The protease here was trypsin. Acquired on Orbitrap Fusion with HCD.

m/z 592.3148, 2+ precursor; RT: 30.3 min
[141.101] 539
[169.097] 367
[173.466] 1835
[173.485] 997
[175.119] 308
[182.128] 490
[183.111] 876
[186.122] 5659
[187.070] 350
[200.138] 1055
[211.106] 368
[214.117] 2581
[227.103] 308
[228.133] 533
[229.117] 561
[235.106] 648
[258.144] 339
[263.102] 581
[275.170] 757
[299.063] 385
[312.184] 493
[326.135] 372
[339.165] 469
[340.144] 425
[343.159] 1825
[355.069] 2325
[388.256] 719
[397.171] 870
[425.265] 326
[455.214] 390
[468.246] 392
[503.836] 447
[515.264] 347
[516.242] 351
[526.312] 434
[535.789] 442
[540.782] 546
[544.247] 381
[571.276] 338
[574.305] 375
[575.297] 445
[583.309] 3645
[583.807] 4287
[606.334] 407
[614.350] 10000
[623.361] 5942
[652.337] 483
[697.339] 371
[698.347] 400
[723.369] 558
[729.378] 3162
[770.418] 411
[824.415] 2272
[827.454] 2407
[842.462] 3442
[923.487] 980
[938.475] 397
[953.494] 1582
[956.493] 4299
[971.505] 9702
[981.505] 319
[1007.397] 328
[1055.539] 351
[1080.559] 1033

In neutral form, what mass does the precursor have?
That works out to 1182.615 Da: (m/z − 1.00728) × 2.

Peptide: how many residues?
Number of residues: 10.

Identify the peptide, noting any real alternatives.
QVEGFPTHLR (confidence 0.99)

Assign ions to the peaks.
175.119 -> y1, 200.138 -> a2, 211.106 -> b2-NH3, 228.133 -> b2, 312.184 -> y5²⁺, 339.165 -> b3-H2O, 340.144 -> b3-NH3, 397.171 -> b4-NH3, 425.265 -> y3, 526.312 -> y4, 544.247 -> b5-NH3, 583.309 -> p-H2O²⁺, 583.807 -> p-NH3²⁺, 606.334 -> y5-NH3, 623.361 -> y5, 770.418 -> y6, 827.454 -> y7, 938.475 -> y8-H2O, 956.493 -> y8